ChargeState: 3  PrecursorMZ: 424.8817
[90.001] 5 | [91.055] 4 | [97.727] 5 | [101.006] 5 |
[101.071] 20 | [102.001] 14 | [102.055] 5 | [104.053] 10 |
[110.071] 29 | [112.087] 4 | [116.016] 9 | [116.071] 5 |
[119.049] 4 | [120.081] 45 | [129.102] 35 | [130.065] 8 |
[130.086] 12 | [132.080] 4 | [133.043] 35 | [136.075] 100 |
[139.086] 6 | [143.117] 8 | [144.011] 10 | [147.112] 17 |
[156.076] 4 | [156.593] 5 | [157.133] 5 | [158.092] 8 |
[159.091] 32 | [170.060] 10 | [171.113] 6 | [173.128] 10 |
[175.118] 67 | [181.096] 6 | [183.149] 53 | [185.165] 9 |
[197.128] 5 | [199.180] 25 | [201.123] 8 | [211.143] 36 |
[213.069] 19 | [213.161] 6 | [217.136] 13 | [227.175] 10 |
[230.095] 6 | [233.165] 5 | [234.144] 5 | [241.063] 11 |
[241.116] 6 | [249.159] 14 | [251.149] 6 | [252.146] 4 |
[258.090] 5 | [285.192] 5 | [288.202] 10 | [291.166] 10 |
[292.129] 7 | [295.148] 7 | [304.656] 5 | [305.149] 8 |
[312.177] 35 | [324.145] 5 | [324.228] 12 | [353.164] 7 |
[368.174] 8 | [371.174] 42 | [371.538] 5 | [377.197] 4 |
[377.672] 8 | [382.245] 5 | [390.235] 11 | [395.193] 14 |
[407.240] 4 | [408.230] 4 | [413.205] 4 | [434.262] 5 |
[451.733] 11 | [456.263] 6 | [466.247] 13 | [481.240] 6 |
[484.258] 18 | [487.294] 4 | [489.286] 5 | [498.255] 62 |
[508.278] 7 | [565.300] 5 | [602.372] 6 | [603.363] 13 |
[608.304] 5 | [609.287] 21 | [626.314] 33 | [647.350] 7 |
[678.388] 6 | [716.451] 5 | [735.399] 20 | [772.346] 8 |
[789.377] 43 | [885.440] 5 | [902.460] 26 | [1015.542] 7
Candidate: C[+57.0215]PLLYQWHR
Match confidence: 0.99
Formula: C59H85N17O13S | Calculated monoisotopic mass: 1271.6233 Da | Error: -0.1 ppm | Explained intensity: 63% | From protein: LanC-like protein 2 (Lancl2, Q9JJK2) | Protein positions: 248-256 | Protein's organism: Mus musculus | Measured neutral mass: 1271.623 Da
Peak labels: 175.118 = y1, 312.177 = y2, 156.593 = y2++, 498.255 = y3, 626.314 = y4, 789.377 = y5, 395.193 = y5++, 902.460 = y6, 451.733 = y6++, 1015.542 = y7, 508.278 = y7++, 371.538 = y8+++, 258.090 = b2, 371.174 = b3, 484.258 = b4, 158.092 = y1-NH3, 295.148 = y2-NH3, 241.116 = y3-NH3++, 608.304 = y4-H2O, 609.287 = y4-NH3, 305.149 = y4-NH3++, 772.346 = y5-NH3, 885.440 = y6-NH3, 353.164 = b3-H2O, 466.247 = b4-H2O, 133.043 = a1, 230.095 = a2, 456.263 = a4, 183.149 = int PL-CO, 199.180 = int LL-CO, 211.143 = int PL, 227.175 = int LL, 292.129 = int YQ, 324.145 = int WH, 324.228 = int PLL, 390.235 = int LLY, 487.294 = int PLLY, 101.071 = immonium Q, 110.071 = immonium H, 112.087 = immonium R-NH3, 136.075 = immonium Y, 159.091 = immonium W

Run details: Species of origin: Mus musculus. Sample conditions: material: whole brain; genotype: microglia-specific Grb2 knockout (Cx3cr1-Cre Grb2 fl/fl); health: hydrocephalus. Proteolytic enzyme: trypsin. Measured on Q Exactive Plus (HCD).